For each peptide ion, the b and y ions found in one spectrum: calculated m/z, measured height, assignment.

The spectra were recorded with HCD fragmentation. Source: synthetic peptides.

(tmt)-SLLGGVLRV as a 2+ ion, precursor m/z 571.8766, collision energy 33
- {118.09, 2} y1
- {274.19, 6} y2
- {300.70, 3} y6^2
- {317.20, 29} b1
- {387.27, 2} y3
- {430.29, 25} b2
- {513.34, 100} b8^2
- {543.36, 36} y5
- {600.38, 38} y6
- {657.41, 32} b5
- {713.47, 20} y7
- {756.48, 54} b6
- {826.55, 19} y8
- {869.57, 19} b7

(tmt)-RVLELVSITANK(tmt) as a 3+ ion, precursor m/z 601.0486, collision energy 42
- {193.64, 6} b1^2
- {243.17, 4} b2^2
- {299.72, 4} b3^2
- {364.24, 100} b4^2
- {376.28, 86} y1
- {386.27, 11} b1
- {420.78, 60} b5^2
- {470.31, 47} b6^2
- {490.32, 82} y2
- {513.83, 61} b7^2
- {561.36, 82} y3
- {570.37, 6} b8^2
- {598.42, 5} b3
- {620.89, 6} b9^2
- {662.40, 96} y4
- {713.43, 20} b11^2
- {727.47, 49} b4
- {775.49, 14} y5
- {840.55, 35} b5
- {862.52, 24} y6
- {939.62, 13} b6
- {1026.65, 25} b7
- {1139.73, 3} b8

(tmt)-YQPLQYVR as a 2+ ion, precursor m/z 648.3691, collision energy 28
- {175.12, 76} y1
- {274.19, 6} y2
- {393.23, 53} b1
- {437.25, 7} y3
- {521.29, 100} b2
- {565.31, 5} y4
- {618.34, 3} b3
- {731.43, 28} b4
- {775.45, 71} y6
- {859.49, 52} b5
- {903.50, 40} y7
- {1022.55, 27} b6
- {1121.62, 22} b7

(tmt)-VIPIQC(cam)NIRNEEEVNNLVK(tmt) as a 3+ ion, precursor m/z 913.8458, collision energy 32
- {329.24, 71} b1
- {376.28, 50} y1
- {442.32, 100} b2
- {475.34, 23} y2
- {588.43, 7} y3
- {652.46, 6} b4
- {662.39, 10} b9^2
- {702.47, 7} y4
- {719.41, 2} b10^2
- {780.52, 5} b5
- {783.93, 11} b11^2
- {816.51, 11} y5
- {843.47, 1} y12^2
- {848.46, 10} b12^2
- {900.49, 6} y13^2
- {915.58, 9} y6
- {940.55, 2} b6
- {962.51, 6} b14^2
- {980.51, 4} y14^2
- {1019.53, 6} b15^2
- {1054.59, 3} b7
- {1076.55, 13} b16^2
- {1101.08, 2} y16^2
- {1133.10, 13} b17^2
- {1149.61, 85} y17^2
- {1167.68, 3} b8
- {1173.67, 4} y8
- {1182.63, 11} b18^2
- {1206.15, 27} y18^2
- {1416.75, 2} y10

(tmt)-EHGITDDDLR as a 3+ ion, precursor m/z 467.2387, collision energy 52
- {175.12, 49} y1
- {248.64, 46} b2^2
- {277.15, 4} b3^2
- {288.20, 70} y2
- {359.21, 100} b1
- {403.23, 5} y3
- {496.27, 15} b2
- {518.26, 3} y4
- {553.29, 14} b3
- {633.28, 1} y5
- {734.33, 1} y6

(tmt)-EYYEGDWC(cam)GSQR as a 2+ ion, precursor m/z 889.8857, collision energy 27
- {175.12, 15} y1
- {303.18, 2} y2
- {359.21, 32} b1
- {447.23, 5} y4
- {522.28, 19} b2
- {607.26, 5} y5
- {685.34, 11} b3
- {793.34, 100} y6
- {814.38, 26} b4
- {871.40, 5} b5
- {965.39, 19} y8
- {986.43, 81} b6
- {1094.43, 9} y9
- {1172.51, 7} b7
- {1257.50, 7} y10
- {1332.54, 3} b8
- {1389.56, 3} b9
- {1420.56, 8} y11

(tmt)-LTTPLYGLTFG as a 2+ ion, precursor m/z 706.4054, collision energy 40
- {223.11, 22} y2
- {324.16, 3} y3
- {343.25, 22} b1
- {444.30, 25} b2
- {545.35, 88} b3
- {642.40, 3} b4
- {755.49, 100} b5
- {918.55, 23} b6
- {975.57, 48} b7
- {1088.66, 3} b8

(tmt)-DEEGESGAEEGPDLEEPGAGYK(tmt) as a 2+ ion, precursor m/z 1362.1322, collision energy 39
- {345.20, 21} b1
- {376.28, 28} y1
- {474.24, 15} b2
- {539.34, 13} y2
- {596.36, 24} y3
- {603.28, 18} b3
- {660.30, 9} b4
- {667.40, 11} y4
- {724.42, 9} y5
- {789.35, 27} b5
- {821.47, 100} y6
- {876.38, 12} b6
- {933.40, 14} b7
- {950.51, 13} y7
- {1004.44, 18} b8
- {1079.56, 7} y8
- {1133.48, 21} b9
- {1192.64, 12} y9
- {1262.52, 16} b10
- {1319.54, 6} b11
- {1404.72, 6} y11
- {1461.74, 7} y12
- {1531.62, 11} b13
- {1773.75, 3} b15

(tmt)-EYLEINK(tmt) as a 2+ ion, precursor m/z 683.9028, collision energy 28
- {359.21, 100} b1
- {376.28, 50} y1
- {490.32, 69} y2
- {522.28, 60} b2
- {603.40, 67} y3
- {635.36, 55} b3
- {732.45, 53} y4
- {764.40, 59} b4
- {845.53, 27} y5
- {877.49, 27} b5
- {991.53, 11} b6
- {1008.59, 36} y6